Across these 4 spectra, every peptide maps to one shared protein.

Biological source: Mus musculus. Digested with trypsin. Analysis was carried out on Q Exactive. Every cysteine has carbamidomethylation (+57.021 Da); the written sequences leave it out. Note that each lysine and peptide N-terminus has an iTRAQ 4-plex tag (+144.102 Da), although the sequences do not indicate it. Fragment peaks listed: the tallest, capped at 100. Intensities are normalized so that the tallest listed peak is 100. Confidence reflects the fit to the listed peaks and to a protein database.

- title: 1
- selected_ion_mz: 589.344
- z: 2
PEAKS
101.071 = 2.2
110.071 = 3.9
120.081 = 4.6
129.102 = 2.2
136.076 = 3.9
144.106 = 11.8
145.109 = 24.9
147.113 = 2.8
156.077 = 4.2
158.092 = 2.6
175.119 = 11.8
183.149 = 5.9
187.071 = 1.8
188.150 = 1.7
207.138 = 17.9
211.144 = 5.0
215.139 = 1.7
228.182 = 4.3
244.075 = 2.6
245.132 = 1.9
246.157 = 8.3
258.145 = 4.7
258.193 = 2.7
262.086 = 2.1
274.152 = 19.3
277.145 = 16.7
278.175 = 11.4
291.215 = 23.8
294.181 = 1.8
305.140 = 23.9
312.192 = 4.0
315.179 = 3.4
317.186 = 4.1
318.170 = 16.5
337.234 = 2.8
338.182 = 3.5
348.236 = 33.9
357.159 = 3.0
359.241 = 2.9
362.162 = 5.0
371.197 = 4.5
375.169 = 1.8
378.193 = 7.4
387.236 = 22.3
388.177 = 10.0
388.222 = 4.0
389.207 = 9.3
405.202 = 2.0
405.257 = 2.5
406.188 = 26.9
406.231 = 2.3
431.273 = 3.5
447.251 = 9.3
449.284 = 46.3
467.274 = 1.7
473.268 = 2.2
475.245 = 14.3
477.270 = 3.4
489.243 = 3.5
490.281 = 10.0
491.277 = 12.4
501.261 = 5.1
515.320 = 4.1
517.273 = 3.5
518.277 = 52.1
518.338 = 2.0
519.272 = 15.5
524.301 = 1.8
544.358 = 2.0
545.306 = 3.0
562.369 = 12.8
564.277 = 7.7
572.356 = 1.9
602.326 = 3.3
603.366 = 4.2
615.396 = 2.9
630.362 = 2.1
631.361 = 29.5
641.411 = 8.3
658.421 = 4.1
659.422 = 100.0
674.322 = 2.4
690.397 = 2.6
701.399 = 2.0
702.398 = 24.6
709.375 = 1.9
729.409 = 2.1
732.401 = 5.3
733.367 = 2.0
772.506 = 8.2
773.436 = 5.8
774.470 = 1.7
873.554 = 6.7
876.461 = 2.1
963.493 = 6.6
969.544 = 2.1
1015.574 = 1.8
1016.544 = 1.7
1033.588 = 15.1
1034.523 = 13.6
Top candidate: CTLPLTGK
Conf.: near certain
Labelled peaks:
m/z 291.22: y1
m/z 348.24: y2
m/z 449.28: y3
m/z 562.37: y4
m/z 659.42: y5
m/z 772.51: y6
m/z 873.55: y7
m/z 305.14: b1
m/z 406.19: b2
m/z 519.27: b3
m/z 729.41: b5
m/z 431.27: y3-H2O
m/z 544.36: y4-H2O
m/z 641.41: y5-H2O
m/z 388.18: b2-H2O
m/z 501.26: b3-H2O
m/z 277.15: a1
m/z 378.19: a2
m/z 491.28: a3
m/z 183.15: internal-LP-CO
m/z 211.14: internal-LP
m/z 215.14: internal-TL
m/z 294.18: internal-TLP-H2O
m/z 312.19: internal-TLP
m/z 145.11: tag ion

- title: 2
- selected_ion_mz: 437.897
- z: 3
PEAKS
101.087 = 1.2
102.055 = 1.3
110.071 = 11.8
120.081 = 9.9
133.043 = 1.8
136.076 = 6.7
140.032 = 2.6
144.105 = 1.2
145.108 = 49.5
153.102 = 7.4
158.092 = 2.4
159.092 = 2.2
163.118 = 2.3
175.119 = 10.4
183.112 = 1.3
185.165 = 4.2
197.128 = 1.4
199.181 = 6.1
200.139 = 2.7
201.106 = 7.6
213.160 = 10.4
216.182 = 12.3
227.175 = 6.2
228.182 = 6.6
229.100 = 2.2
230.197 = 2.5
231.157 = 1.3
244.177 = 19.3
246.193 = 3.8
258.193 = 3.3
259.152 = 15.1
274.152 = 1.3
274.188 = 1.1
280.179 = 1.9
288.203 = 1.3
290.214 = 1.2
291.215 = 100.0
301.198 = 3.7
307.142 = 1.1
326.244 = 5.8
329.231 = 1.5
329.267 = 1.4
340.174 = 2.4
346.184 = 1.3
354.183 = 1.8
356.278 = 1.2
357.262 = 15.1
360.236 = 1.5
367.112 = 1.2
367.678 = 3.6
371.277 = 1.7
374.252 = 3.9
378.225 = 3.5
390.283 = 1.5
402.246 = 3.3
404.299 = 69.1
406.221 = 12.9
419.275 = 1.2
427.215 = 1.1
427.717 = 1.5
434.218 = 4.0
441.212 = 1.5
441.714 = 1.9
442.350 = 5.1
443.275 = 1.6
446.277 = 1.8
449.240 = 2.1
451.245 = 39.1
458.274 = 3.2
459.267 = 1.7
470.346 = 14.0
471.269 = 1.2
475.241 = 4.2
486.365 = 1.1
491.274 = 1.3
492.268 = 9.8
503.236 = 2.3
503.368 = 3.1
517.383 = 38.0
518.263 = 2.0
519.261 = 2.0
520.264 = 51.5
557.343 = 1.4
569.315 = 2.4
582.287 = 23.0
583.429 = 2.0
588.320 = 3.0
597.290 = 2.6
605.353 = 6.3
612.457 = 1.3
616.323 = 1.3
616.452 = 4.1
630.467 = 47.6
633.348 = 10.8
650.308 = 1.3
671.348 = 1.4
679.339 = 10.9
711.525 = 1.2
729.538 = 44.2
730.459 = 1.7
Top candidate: NFNLPMCK
Conf.: near certain
Labelled peaks:
m/z 291.22: y1
m/z 451.25: y2
m/z 582.29: y3
m/z 679.34: y4
m/z 340.17: y4²⁺
m/z 259.15: b1
m/z 406.22: b2
m/z 520.26: b3
m/z 633.35: b4
m/z 274.19: y1-NH3
m/z 434.22: y2-NH3
m/z 503.24: b3-NH3
m/z 616.32: b4-NH3
m/z 231.16: a1
m/z 378.23: a2
m/z 492.27: a3
m/z 605.35: a4
m/z 120.08: F immonium
m/z 133.04: C(cam) immonium
m/z 145.11: tag ion

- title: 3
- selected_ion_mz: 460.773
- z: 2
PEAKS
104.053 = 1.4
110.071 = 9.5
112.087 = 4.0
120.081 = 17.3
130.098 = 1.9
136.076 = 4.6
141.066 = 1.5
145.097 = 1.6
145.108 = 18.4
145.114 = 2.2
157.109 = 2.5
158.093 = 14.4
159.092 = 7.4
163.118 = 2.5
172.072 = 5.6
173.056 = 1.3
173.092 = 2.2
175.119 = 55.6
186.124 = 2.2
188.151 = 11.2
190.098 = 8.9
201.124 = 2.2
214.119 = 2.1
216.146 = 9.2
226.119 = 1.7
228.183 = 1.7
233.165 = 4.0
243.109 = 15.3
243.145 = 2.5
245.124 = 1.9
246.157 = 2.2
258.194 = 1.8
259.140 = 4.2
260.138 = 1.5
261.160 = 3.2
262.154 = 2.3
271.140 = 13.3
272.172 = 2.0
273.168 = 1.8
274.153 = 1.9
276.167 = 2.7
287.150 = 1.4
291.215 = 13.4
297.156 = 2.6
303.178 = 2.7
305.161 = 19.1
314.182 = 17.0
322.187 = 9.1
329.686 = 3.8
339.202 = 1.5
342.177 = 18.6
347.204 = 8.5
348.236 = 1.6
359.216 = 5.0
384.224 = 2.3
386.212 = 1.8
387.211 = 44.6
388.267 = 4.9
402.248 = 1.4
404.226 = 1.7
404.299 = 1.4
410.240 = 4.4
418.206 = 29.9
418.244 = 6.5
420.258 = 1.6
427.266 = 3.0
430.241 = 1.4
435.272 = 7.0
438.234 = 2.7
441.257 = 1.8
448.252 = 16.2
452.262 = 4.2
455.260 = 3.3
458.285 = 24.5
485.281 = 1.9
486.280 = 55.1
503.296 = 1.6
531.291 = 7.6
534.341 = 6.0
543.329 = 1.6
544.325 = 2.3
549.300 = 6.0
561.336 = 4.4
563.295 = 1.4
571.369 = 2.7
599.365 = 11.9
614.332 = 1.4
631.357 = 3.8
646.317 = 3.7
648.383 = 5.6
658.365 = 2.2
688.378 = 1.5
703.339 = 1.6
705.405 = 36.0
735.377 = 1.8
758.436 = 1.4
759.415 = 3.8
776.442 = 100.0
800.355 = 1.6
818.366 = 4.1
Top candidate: AGNVIFR
Conf.: near certain
Labelled peaks:
m/z 175.12: y1
m/z 322.19: y2
m/z 435.27: y3
m/z 534.34: y4
m/z 648.38: y5
m/z 705.41: y6
m/z 216.15: b1
m/z 273.17: b2
m/z 387.21: b3
m/z 486.28: b4
m/z 599.37: b5
m/z 157.11: y1-H2O
m/z 158.09: y1-NH3
m/z 305.16: y2-NH3
m/z 418.24: y3-NH3
m/z 631.36: y5-NH3
m/z 688.38: y6-NH3
m/z 188.15: a1
m/z 359.22: a3
m/z 458.29: a4
m/z 571.37: a5
m/z 452.26: prec-NH3²⁺
m/z 172.07: internal-GN
m/z 186.12: internal-NV-CO
m/z 214.12: internal-NV
m/z 233.17: internal-IF-CO
m/z 261.16: internal-IF
m/z 271.14: internal-GNV
m/z 384.22: internal-GNVI
m/z 112.09: R-NH3 immonium
m/z 120.08: F immonium
m/z 145.11: tag ion

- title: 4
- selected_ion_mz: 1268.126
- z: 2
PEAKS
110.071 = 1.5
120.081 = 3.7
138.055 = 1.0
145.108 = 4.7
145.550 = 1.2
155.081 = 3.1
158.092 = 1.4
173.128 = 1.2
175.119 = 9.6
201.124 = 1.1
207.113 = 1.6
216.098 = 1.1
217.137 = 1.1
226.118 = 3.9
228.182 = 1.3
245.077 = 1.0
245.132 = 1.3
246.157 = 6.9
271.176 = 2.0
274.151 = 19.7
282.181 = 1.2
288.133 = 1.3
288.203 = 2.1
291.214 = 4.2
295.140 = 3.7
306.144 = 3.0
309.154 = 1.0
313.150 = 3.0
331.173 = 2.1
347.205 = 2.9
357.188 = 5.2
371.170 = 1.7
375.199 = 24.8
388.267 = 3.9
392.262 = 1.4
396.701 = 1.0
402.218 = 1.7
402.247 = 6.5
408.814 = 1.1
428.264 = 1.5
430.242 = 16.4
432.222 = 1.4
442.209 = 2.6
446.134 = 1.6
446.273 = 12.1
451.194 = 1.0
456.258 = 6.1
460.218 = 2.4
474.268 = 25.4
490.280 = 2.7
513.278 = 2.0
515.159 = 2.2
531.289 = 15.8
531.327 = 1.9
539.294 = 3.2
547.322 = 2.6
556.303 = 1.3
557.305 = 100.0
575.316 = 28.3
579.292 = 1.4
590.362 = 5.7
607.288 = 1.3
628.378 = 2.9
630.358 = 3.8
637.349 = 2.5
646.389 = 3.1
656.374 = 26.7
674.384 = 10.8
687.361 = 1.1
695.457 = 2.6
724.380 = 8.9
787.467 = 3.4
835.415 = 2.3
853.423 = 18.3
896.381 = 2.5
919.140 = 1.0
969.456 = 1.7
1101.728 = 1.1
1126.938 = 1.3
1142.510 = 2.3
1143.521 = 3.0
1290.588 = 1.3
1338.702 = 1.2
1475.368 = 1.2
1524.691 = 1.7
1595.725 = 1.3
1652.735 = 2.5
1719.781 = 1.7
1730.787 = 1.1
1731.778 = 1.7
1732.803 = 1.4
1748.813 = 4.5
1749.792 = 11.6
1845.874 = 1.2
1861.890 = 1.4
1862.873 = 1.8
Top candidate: ETVTVLPGASFFSSDESFAMIR
Conf.: near certain
Labelled peaks:
m/z 175.12: y1
m/z 288.20: y2
m/z 490.28: y4
m/z 637.35: y5
m/z 724.38: y6
m/z 853.42: y7
m/z 1142.51: y10
m/z 1861.89: y17
m/z 274.15: b1
m/z 375.20: b2
m/z 474.27: b3
m/z 575.32: b4
m/z 674.38: b5
m/z 787.47: b6
m/z 158.09: y1-NH3
m/z 271.18: y2-NH3
m/z 402.22: y3-NH3
m/z 835.42: y7-H2O
m/z 1730.79: y16-H2O
m/z 1731.78: y16-NH3
m/z 357.19: b2-H2O
m/z 456.26: b3-H2O
m/z 557.31: b4-H2O
m/z 656.37: b5-H2O
m/z 246.16: a1
m/z 347.21: a2
m/z 446.27: a3
m/z 547.32: a4
m/z 646.39: a5
m/z 155.08: internal-PG
m/z 173.13: internal-TV-CO
m/z 201.12: internal-TV
m/z 216.10: internal-GAS
m/z 217.14: internal-MI-CO
m/z 226.12: internal-PGA
m/z 245.08: internal-DE
m/z 245.13: internal-MI
m/z 288.13: internal-ASF-H2O
m/z 306.14: internal-ASF
m/z 313.15: internal-PGAS
m/z 460.22: internal-PGASF
m/z 607.29: internal-PGASFF
m/z 120.08: F immonium
m/z 145.11: tag ion
m/z 1143.52: y10 13C

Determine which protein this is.
Succinyl-CoA:3-ketoacid coenzyme A transferase 1, mitochondrial (Oxct1, Q9D0K2).

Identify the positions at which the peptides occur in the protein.
AGNVIFR (218-224), NFNLPMCK (229-236), ETVTVLPGASFFSSDESFAMIR (369-390), CTLPLTGK (456-463).

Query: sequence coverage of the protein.
45/520 residues (9%).